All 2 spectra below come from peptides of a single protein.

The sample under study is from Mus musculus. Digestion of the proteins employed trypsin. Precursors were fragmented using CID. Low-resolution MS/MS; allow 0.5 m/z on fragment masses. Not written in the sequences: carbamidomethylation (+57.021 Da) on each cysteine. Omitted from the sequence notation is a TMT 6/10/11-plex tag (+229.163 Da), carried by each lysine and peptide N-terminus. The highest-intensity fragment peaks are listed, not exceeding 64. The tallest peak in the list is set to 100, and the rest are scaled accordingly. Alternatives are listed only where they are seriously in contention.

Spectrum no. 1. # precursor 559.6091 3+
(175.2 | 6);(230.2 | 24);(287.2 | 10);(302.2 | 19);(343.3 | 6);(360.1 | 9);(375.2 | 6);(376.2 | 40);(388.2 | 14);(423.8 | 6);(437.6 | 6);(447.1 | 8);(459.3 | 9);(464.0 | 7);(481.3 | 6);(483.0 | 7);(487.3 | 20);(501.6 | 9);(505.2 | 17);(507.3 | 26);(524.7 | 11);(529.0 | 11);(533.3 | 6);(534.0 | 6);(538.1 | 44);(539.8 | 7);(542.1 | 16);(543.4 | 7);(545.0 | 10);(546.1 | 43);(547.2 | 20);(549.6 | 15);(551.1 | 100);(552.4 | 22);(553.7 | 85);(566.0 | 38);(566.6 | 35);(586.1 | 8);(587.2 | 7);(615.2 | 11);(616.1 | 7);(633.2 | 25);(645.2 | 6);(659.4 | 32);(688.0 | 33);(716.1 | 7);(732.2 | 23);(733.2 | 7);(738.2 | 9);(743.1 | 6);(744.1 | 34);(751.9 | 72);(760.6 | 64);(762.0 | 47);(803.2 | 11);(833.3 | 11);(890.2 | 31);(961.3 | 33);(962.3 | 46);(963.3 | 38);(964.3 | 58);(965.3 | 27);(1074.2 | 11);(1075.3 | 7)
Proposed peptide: CGRPSSAGEWGQR (very high)
Marked peaks: y3 = 360.1; y4 = 546.1; y6 = 732.2; y7 = 803.2; y8 = 890.2; y10 = 1074.2; y10^2 = 538.1; b2 = 447.1; b3^2 = 302.2; b6^2 = 437.6; b8^2 = 501.6; b9^2 = 566.0; b10^2 = 659.4; b11^2 = 688.0; b12^2 = 751.9; b3-NH3 = 586.1; precursor-H2O^3 = 553.7; y4 M+1 = 547.2; y6 M+1 = 733.2; y10 M+1 = 1075.3

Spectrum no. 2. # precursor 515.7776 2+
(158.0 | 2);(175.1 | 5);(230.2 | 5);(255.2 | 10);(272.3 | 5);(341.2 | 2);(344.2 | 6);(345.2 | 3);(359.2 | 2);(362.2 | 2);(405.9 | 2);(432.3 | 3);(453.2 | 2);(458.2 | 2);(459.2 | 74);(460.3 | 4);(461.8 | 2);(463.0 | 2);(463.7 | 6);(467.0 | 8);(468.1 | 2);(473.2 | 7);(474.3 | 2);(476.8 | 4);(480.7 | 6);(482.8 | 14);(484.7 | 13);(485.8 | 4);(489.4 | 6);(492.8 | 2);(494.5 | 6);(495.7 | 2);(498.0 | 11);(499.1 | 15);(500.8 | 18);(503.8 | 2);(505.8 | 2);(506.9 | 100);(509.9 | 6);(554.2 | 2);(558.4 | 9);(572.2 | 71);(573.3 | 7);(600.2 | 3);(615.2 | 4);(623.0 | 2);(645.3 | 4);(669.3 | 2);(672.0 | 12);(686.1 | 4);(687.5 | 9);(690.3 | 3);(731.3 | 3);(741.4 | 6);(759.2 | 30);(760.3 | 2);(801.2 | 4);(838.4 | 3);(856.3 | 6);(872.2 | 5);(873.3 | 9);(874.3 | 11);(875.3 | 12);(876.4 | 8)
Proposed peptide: NDVGGSPR (very high)
Marked peaks: y1 = 175.1; y2 = 272.3; y3 = 359.2; y5 = 473.2; y6 = 572.2; y7 = 687.5; b1 = 344.2; b2 = 459.2; b3 = 558.4; b4 = 615.2; b6 = 759.2; b7 = 856.3; y2-NH3 = 255.2; y3-H2O = 341.2; b6-H2O = 741.4; b7-H2O = 838.4; precursor-H2O^2 = 506.9; b2 M+1 = 460.3; y5 M+1 = 474.3; y6 M+1 = 573.3; b6 M+1 = 760.3

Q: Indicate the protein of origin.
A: Semaphorin-6B (Sema6b, O54951).

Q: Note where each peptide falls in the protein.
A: NDVGGSPR (270-277), CGRPSSAGEWGQR (487-499).

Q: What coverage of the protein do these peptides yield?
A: A total of 21 of 886 residues (2%).